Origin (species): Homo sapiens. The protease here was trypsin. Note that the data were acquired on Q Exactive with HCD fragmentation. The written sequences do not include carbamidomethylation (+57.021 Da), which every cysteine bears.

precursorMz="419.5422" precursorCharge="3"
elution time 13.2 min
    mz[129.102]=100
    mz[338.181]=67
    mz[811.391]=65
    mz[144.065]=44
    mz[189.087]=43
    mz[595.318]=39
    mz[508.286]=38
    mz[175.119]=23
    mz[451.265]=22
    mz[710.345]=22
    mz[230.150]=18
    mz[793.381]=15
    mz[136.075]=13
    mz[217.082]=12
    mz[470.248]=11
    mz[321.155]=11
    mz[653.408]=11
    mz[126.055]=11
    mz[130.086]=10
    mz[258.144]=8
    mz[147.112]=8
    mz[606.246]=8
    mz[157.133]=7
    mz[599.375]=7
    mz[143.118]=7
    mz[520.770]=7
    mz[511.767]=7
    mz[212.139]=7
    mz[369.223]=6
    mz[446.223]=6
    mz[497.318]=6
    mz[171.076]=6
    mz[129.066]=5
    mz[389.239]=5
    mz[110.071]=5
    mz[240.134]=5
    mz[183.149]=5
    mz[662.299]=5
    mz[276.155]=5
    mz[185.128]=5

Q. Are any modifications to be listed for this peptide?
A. The answer is no.

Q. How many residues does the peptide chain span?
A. A total of 11 residues.

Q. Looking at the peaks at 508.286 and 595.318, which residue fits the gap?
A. The step is 87.032; serine (S) has residue mass 87.032 and matches it.

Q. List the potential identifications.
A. {"DTTKTDSGLYR": "99%"}

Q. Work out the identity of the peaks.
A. 175.119 is y1 | 338.181 is y2 | 451.265 is y3 | 508.286 is y4 | 595.318 is y5 | 710.345 is y6 | 811.391 is y7 | 470.248 is y8^2 | 520.770 is y9^2 | 217.082 is b2 | 446.223 is b4 | 662.299 is b6 | 321.155 is y2-NH3 | 793.381 is y7-H2O | 511.767 is y9-H2O^2 | 189.087 is a2 | 212.139 is TK-H2O internal | 230.150 is TK internal | 240.134 is SGL-H2O internal | 258.144 is SGL internal | 136.075 is immonium Y

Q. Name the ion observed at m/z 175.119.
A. The signal at m/z 175.119 corresponds to y1, namely the last residue (R), charge 1+.